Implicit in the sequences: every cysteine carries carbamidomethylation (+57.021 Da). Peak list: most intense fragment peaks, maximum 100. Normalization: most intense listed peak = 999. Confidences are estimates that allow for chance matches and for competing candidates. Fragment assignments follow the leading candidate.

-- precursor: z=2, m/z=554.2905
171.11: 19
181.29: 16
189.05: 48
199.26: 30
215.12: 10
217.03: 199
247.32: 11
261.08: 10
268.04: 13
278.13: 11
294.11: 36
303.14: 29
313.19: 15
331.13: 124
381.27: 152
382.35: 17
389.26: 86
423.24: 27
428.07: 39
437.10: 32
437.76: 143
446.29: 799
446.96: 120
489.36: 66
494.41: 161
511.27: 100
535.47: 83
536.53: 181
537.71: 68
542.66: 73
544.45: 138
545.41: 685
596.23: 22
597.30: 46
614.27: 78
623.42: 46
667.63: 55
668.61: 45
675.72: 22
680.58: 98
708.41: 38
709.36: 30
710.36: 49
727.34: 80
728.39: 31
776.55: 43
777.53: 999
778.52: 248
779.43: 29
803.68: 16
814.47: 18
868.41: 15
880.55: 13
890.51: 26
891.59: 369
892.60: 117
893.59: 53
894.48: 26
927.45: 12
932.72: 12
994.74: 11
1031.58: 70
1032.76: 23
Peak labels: y2 at 294.11; y3 at 381.27; y4 at 494.41; y5 at 623.42; y6 at 680.58; y7 at 777.53; y7(2+) at 389.26; y8 at 891.59; y8(2+) at 446.29; y9(2+) at 511.27; b2 at 217.03; b3 at 331.13; b4 at 428.07; b6 at 614.27; b7 at 727.34; b9 at 927.45; b6-H2O at 596.23; b6-NH3 at 597.30; b7-NH3 at 710.36; a2 at 189.05; a3 at 303.14; precursor-H2O(2+) at 545.41; y3 isotope at 382.35; b7 isotope at 728.39; y7 isotope at 778.52; y8 isotope at 892.60
Putative peptide: SENPGEISLR(+6.02)
Estimated probability: 99%
Close rivals: -
Mods: a heavy SILAC label on R10
Formula: C39[13C]6H76N14O18
Monoisotopic mass: 1106.5663 Da
Precursor error: +0.1 ppm
Matched intensity: 74%
Bond coverage: 9 of 9
Protein: Sorting nexin-18 (SNX18, Q96RF0)
Residues: 13-22
Organism: Homo sapiens
Order not fixed by the main ion series: none

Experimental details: The analysed material came from Homo sapiens. Sample details: strain: Flp-In T-REx 293; material: cells; time: 3 h induction. The peptides come from proteins digested with trypsin. Data acquired on LTQ Orbitrap Elite. Fragment tolerance: 0.5 m/z.